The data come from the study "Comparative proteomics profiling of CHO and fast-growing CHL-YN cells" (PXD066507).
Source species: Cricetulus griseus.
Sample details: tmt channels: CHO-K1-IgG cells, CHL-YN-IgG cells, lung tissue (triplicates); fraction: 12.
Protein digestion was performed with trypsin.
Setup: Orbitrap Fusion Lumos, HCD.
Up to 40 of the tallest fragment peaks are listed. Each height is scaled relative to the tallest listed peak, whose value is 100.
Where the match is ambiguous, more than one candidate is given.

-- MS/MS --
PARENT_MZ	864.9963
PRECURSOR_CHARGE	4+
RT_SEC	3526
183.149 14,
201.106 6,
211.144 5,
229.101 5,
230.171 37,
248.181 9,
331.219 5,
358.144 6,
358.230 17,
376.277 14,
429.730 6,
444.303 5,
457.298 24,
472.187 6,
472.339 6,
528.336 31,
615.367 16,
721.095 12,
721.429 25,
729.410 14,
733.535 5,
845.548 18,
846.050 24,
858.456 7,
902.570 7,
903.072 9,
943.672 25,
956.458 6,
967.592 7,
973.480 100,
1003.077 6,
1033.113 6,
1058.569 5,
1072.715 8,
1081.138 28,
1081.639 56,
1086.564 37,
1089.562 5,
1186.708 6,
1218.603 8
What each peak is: 376.277 is y(1) +K(tmt), 733.535 is y(2) +K(tmt), 943.672 is y(4) +PL, 472.339 is y(4)++, 1072.715 is y(5) +E, 845.548 is y(8)++ +PYK(tmt), 902.570 is y(9)++ +N, 1081.138 is y(12)++ +PME, 721.095 is y(12)+++, 358.230 is b(1) +(tmt)-Q, 457.298 is b(2) +V, 528.336 is b(3) +A, 615.367 is b(4) +S, 729.410 is b(5) +N, 858.456 is b(6) +E, 973.480 is b(7) +D, 1086.564 is b(8) +L, 956.458 is b(7)-NH3, 1058.569 is a(8), 183.149 is int. LP-CO, 201.106 is int. PM-CO, 211.144 is int. LP, 229.101 is int. PM, 358.144 is int. PME, 472.187 is int. PMEN, 230.171 is whole tag, 721.429 is y(12)+++ 13C, 846.050 is y(8)++ 13C, 903.072 is y(9)++ 13C, 1081.639 is y(12)++ 13C
Call: (tmt)-QVASNEDLPIPMENPYK(tmt)EPLK(tmt)K(tmt)
Match confidence: 0.99
Molecular formula: C145[13C]16H262N32[15N]4O44S; Monoisotopic mass: 3455.9510 Da; Explained intensity: 90%; Backbone bonds with an ion: 15 of 21; Protein's organism: Cricetulus griseus; Precursor neutral mass: 3455.956 Da